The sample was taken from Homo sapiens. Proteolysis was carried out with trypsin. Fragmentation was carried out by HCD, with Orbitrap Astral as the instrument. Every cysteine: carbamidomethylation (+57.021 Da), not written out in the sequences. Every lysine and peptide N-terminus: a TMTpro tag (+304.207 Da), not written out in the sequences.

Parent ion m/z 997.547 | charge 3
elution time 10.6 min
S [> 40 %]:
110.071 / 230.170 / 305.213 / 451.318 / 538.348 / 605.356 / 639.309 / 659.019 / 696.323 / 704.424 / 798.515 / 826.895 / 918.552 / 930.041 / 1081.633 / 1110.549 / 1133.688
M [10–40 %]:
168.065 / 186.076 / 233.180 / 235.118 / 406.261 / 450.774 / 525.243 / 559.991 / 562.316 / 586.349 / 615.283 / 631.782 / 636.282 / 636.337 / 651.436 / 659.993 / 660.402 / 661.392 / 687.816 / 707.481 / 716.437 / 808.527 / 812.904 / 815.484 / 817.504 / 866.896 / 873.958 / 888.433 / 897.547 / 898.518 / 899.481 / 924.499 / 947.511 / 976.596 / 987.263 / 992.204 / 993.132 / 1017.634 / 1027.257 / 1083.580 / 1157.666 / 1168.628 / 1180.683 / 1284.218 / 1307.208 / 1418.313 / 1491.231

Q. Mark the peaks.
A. 110.071 imm H; 305.213 tag ion; 406.261 b1+; 451.318 y1+; 538.348 y2+; 605.356 b3+; 651.436 y3+; 704.424 b4+; 798.515 y4+; 817.504 b5+; 918.552 b6+; 1017.634 b7+; 1081.633 y6+

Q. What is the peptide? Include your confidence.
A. TQAVLTVQEPHDGTQPWFISK
Certainty: 0.99